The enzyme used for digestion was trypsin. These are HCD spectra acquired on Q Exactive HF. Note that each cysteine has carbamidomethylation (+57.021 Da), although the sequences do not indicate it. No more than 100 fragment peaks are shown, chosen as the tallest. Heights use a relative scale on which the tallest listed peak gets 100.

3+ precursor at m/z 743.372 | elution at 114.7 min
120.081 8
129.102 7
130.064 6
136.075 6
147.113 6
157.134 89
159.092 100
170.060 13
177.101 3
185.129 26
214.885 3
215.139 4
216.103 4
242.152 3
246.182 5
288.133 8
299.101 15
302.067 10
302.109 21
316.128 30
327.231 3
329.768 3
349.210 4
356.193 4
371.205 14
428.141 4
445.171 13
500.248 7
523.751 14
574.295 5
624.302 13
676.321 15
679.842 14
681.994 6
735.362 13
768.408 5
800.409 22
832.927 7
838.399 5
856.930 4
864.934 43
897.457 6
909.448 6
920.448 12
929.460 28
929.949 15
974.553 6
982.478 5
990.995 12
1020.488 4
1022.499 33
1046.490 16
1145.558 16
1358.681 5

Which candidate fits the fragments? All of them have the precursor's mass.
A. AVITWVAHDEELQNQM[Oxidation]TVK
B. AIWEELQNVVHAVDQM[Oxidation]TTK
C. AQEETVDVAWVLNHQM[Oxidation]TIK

B, AIWEELQNVVHAVDQM[Oxidation]TTK.

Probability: 99%
Ions assigned: y1 = 147.113 | y3 = 349.210 | y5 = 624.302 | y7 = 838.399 | y8 = 909.448 | y9 = 1046.490 | y9^2 = 523.751 | y10 = 1145.558 | y12 = 1358.681 | y12^2 = 679.842 | y14^2 = 800.409 | y15^2 = 864.934 | y16^2 = 929.460 | y17^2 = 1022.499 | b2 = 185.129 | b3 = 371.205 | b4 = 500.248 | b17^2 = 990.995 | y1-18 = 129.102 | y13-17^2 = 735.362 | y14-64^2 = 768.408 | y16-64^2 = 897.457 | y16-18^2 = 920.448 | b17-17^2 = 982.478 | a2 = 157.134 | int. LQ = 242.152 | int. WE-28 = 288.133 | int. WE = 316.128 | int. LQN = 356.193 | int. WEE = 445.171 | Imm-W = 159.092